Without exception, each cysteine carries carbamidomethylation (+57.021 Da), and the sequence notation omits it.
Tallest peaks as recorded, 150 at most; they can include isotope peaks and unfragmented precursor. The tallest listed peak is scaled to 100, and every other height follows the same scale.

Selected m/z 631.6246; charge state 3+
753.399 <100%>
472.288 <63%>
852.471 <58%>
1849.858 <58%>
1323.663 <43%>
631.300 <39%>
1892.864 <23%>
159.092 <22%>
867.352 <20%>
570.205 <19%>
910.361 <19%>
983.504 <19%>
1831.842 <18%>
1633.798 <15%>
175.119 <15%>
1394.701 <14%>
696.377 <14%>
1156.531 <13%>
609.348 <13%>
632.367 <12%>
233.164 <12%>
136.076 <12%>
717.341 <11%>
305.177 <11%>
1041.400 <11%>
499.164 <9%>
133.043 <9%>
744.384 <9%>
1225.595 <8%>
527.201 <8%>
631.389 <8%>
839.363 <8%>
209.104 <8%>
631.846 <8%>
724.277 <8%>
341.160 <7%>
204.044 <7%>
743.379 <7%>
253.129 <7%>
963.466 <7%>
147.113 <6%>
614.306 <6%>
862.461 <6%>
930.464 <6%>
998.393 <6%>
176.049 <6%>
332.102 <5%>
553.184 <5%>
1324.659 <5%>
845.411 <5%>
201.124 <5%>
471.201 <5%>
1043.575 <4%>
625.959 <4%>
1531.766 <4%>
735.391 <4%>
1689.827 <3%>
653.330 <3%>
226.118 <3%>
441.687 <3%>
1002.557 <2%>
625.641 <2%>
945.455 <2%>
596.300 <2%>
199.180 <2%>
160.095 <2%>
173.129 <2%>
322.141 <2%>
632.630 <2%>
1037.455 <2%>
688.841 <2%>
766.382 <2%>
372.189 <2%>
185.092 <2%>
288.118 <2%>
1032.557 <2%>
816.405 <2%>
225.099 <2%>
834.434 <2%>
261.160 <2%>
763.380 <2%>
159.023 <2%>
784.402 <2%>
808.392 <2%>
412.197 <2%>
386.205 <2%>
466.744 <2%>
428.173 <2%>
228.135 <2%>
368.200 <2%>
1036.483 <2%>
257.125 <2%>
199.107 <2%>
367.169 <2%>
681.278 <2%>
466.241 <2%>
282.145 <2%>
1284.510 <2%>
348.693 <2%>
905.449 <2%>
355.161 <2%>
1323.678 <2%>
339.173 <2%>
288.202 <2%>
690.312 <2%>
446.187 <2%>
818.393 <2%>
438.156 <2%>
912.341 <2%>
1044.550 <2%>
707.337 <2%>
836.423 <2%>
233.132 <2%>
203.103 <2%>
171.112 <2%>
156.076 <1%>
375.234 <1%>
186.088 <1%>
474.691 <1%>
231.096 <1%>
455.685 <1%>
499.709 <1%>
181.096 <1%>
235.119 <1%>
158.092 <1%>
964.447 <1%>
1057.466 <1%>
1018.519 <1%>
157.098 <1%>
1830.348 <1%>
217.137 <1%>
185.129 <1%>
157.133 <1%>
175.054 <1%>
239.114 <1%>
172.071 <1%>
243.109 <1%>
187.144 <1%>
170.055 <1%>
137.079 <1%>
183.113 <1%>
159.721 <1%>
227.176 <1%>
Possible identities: {"(carb)-CGTHAPGWMVGSHPSLR": 0.90}
PTMs: carbamylation on the N-terminus
Monoisotopic mass: 1891.8570 Da
Precursor error: -2.7 ppm
Explained intensity: 57%
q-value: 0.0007
Order not fixed by the main ion series: G2-T3, P6-G7
Peak labels: y1 at 175.119; y2 at 288.202; y3 at 375.234; y4 at 472.288; y5 at 609.348; y5(2+) at 305.177; y6 at 696.377; y6(2+) at 348.693; y7 at 753.399; y8 at 852.471; y9 at 983.504; y12 at 1323.663; y13 at 1394.701; y14 at 1531.766; y14(2+) at 766.382; y16 at 1689.827; y16(2+) at 845.411; b1 at 204.044; b4 at 499.164; b5 at 570.205; b7 at 724.277; b8 at 910.361; b8(2+) at 455.685; b9 at 1041.400; b12 at 1284.510; y1-NH3 at 158.092; y4-NH3(2+) at 228.135; y7-H2O at 735.391; y7-H2O(2+) at 368.200; y12-H2O(2+) at 653.330; y13-H2O(2+) at 688.841; y15-NH3(2+) at 808.392; a1 at 176.049; precursor-NH3(3+) at 625.959; precursor at 1892.864; internal VG at 157.098; internal SL-CO at 173.129; internal SL-H2O at 183.113; internal PS at 185.092; internal SL at 201.124; internal HA at 209.104; internal SH at 225.099; internal APG at 226.118; internal HP at 235.119; internal TH at 239.114; internal PGW at 341.160; internal GTHA at 367.169; internal APGW at 412.197; C(cam) immonium at 133.043; W immonium at 159.092; W immonium 13C at 160.095; y12 13C at 1324.659

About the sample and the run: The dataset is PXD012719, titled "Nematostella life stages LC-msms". The specimen is from Nematostella vectensis. The protein sample was treated with trypsin for digestion. Spectra from Q Exactive. Peaks come from MaxQuant's processed lists, in which most multiply charged fragments are given as 1+.